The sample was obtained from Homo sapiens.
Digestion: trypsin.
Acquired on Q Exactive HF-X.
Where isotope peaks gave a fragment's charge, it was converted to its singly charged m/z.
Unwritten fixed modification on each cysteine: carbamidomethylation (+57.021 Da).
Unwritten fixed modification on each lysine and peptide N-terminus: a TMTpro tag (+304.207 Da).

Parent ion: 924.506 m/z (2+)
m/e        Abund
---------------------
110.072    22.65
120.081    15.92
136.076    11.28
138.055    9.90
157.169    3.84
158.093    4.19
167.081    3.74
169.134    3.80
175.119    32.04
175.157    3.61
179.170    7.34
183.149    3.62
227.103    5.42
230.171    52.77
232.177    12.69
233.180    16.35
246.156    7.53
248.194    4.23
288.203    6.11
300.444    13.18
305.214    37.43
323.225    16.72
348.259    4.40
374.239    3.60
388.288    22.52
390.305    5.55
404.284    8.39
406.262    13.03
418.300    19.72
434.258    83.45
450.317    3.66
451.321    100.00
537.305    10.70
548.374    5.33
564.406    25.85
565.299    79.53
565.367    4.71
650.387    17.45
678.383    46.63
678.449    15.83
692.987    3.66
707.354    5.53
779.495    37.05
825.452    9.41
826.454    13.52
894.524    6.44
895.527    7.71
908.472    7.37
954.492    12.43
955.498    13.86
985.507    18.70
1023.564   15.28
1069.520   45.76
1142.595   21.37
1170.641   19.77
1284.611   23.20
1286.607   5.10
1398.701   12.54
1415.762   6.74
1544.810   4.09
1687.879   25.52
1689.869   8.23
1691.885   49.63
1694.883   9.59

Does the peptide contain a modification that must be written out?
No.

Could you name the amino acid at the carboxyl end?
Lysine [K].

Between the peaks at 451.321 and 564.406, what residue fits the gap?
The peaks are 113.085 apart, matching leucine or isoleucine (L/I) with residue mass 113.084.

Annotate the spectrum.
451.32 y1; 434.26 b1; 565.30 b2; 678.38 b3; 1069.52 b6; 305.21 cleaved tag; 779.50 y4; 564.41 y2; 1284.61 b8; 1170.64 y7; 650.39 a3; 120.08 Imm-F; 678.45 y3; 1023.56 y6; 955.50 b5 13C; 406.26 a1; 954.49 b5; 537.31 a2; 825.45 b4; 894.52 y5

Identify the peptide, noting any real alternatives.
EMIFEDTNLK, 99%

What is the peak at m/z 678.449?
The ion y3 gives the peak at m/z 678.449; it corresponds to the last 3 residues (NLK), charge 1+.

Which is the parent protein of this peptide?
Tyrosine-protein phosphatase non-receptor type 1 (PTPN1, P18031), residues 132 to 141.

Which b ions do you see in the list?
b1, b2, b3, b4, b5, b6 and b8.

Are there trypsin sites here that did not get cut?
No site was missed.